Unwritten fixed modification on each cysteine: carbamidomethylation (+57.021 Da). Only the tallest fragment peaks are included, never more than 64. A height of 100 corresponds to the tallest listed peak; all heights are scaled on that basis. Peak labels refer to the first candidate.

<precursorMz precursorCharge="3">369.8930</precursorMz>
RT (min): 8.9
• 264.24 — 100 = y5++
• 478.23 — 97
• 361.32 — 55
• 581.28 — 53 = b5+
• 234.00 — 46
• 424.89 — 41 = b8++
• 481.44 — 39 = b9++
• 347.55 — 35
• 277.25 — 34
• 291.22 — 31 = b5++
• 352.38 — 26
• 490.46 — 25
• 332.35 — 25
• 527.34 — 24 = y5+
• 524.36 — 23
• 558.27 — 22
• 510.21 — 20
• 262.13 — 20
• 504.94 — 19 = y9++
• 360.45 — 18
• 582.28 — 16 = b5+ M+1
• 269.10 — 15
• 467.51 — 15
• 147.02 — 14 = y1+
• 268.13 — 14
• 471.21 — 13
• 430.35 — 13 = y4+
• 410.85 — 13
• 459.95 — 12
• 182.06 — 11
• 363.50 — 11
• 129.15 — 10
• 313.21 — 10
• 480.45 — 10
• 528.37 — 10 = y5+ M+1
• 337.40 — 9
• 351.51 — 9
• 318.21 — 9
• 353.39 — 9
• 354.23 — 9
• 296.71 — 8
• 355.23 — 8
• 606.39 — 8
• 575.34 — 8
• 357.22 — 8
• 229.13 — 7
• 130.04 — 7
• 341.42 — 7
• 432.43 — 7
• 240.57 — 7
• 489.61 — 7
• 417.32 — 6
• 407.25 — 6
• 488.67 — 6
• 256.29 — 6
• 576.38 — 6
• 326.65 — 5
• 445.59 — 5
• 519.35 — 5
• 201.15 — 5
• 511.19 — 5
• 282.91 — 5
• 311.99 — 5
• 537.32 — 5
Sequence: VSRTHPGLLK (99%)
Elemental formula: C49H86N16O13
Calculated monoisotopic mass: 1106.6560 Da
Intensity explained: 32%
Bonds covered: 5 of 9
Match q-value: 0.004
Taxon: Bacillus subtilis
Specificity: one end was not made by the enzyme

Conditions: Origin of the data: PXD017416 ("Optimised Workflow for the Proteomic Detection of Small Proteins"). Origin (species): Bacillus subtilis subsp. subtilis str. 168. The sample: strain: 168 trp+; material: cells (intracellular proteins); extract: Lys-C digest; method: LTQ Orbitrap Elite, CID. Fragmentation method: CID. Fragment m/z values are accurate only to about 0.5.